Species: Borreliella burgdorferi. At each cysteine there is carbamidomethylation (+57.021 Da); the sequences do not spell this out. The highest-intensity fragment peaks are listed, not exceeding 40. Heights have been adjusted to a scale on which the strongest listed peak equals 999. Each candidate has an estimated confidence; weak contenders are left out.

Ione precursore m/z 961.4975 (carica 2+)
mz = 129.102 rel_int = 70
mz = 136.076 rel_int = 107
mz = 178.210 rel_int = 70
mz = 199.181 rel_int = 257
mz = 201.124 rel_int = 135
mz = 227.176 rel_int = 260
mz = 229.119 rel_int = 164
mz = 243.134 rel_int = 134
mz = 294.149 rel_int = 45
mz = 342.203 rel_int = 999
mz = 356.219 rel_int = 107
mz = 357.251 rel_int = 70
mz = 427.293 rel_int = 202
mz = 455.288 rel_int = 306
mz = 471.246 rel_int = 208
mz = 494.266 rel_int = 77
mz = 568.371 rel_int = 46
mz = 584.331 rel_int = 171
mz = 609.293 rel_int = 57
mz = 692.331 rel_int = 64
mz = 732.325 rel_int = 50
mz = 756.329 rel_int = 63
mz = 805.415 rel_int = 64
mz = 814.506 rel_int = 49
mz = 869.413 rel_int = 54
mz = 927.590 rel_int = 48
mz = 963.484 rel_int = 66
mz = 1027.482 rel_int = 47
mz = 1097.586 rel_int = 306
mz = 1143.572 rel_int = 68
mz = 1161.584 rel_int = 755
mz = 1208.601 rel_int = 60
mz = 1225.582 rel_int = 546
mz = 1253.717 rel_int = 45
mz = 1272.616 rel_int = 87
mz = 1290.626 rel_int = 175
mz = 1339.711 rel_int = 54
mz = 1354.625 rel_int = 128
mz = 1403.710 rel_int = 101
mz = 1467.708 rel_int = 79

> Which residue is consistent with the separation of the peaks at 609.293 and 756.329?
The gap is 147.036, which matches methionine (M) with oxidation, residue mass 147.035.

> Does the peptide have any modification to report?
Yes. The peptide carries the following: oxidation on M12 and oxidation on M16.

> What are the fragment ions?
y2+ 294.15, y4+ 494.27, y5+ 609.29, y6+ 756.33, y7+ 869.41, y9+ 1027.48, y11+ 1225.58, y12+ 1354.63, y13+ 1467.71, b2+ 227.18, b3+ 342.20, b4+ 455.29, b5+ 568.37, y1-H2O+ 129.10, y6-CH4SO+ 692.33, y7-CH4SO+ 805.42, y9-CH4SO+ 963.48, y11-CH4SO+ 1161.58, y12-CH4SO+ 1290.63, y13-CH4SO+ 1403.71, a2+ 199.18, a4+ 427.29, internal SL 201.12, internal ID 229.12, internal LE 243.13, internal ILE 356.22, internal DILE 471.25

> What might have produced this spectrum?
{"LIDILEPTSALM(ox)DSLM(ox)K": "confident"}